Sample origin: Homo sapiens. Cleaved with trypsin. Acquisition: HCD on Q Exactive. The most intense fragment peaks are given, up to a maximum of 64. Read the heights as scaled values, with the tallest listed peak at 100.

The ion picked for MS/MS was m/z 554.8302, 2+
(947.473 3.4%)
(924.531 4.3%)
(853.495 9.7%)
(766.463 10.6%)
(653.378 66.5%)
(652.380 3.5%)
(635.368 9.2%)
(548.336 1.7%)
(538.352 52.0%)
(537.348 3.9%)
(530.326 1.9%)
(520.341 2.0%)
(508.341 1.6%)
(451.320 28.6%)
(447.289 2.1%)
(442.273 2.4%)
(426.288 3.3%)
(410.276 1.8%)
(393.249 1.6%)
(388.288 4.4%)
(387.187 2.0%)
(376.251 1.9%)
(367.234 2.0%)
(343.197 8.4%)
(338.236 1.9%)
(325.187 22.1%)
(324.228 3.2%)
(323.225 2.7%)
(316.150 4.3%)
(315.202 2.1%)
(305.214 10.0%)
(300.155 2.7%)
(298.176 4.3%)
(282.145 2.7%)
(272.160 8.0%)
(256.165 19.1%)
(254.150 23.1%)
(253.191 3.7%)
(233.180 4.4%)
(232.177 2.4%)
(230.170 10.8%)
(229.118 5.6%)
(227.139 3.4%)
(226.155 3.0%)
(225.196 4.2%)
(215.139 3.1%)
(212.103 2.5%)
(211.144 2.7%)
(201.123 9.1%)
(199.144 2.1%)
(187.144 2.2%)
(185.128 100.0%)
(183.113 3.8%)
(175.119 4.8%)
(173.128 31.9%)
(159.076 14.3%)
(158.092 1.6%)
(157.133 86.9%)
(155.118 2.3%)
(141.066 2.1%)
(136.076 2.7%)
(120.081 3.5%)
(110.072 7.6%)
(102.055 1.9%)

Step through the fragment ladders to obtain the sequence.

Converting the precursor at m/z 554.8302 (2+) to neutral mass gives 1107.646 Da.

Series: y; read from: C-terminus; start: water plus a proton (19.018):
y1 451.320: +432.302 = K(+304.21)
y2 538.352: +87.032 = S
y3 653.378: +115.026 = D
y4 766.463: +113.085 = L/I
y5 853.495: +87.032 = S
y6 924.531: +71.036 = A
Remaining mass between the last y ion and MH+: 184.12 = tentatively A + L/I, order unknown

From the N-terminus, the b series, with one proton (1.007) as its origin:
b2 185.128: +184.121 = tentatively A + L/I, order unknown
b3 256.165: +71.037 = A
b4 343.197: +87.032 = S

What the steps support is (184.121 Da)ASLDSK[TMTpro]; they leave the rest open. L stands for leucine or isoleucine, which have the same mass.

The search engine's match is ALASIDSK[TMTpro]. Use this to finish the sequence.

- AL: calculated 184.121, observed 184.121
Whole peptide: calculated 1107.646 Da, measured 1107.646.

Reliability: very high
Annotation:
ion	m/z
internal AS-H2O	141.07
a2	157.13
internal AS	159.08
internal SI-CO	173.13
internal SI-H2O	183.11
b2	185.13
internal SI	201.12
internal ID	229.12
internal LAS-H2O	254.15
b3	256.17
internal LAS	272.16
cleaved tag	305.21
a4	315.20
internal SID	316.15
b4-H2O	325.19
b4	343.20
internal ASID	387.19
y1	451.32
y2-H2O	520.34
y2	538.35
y3-H2O	635.37
y3	653.38
y4	766.46
y5	853.50
y6	924.53